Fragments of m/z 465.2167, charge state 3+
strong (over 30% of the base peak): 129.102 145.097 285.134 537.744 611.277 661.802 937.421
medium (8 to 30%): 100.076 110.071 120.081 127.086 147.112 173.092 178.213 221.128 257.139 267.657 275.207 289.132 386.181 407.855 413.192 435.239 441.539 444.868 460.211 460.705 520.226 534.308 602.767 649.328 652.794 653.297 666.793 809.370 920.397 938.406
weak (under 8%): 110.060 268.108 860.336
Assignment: ATFHQC(cam)DVC(cam)KK
Estimated confidence: high
Modified residues: carbamidomethylation on C6 and carbamidomethylation on C9; Calculated monoisotopic mass: 1392.6278 Da; Share of listed intensity explained: 87%; Neutral mass: 1392.628 Da; Residues the ladder does not order: none
What each peak is:
y1: 147.112
y2: 275.207
y3: 435.239
y4: 534.308
y4++: 267.657
y5: 649.328
y6: 809.370
y7: 937.421
y8++: 537.744
y9++: 611.277
y9+++: 407.855
y10++: 661.802
y10+++: 441.539
b2: 173.092
b7: 860.336
y1-H2O: 129.102
y7-NH3: 920.397
y7-H2O++: 460.211
y7-NH3++: 460.705
y9-NH3++: 602.767
y10-H2O++: 652.794
a2: 145.097
int FH-CO: 257.139
int FH: 285.134
int C(cam)K: 289.132
int TFH: 386.181
int FHQ: 413.192
imm(H): 110.071
imm(F): 120.081
y10-H2O++ isotope: 653.297

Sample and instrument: The sample: run type: standard; material: synthetic tryptic peptide pool. Which instrument and fragmentation? Orbitrap Fusion ETD and HCD. Sample: chemically synthesised peptides.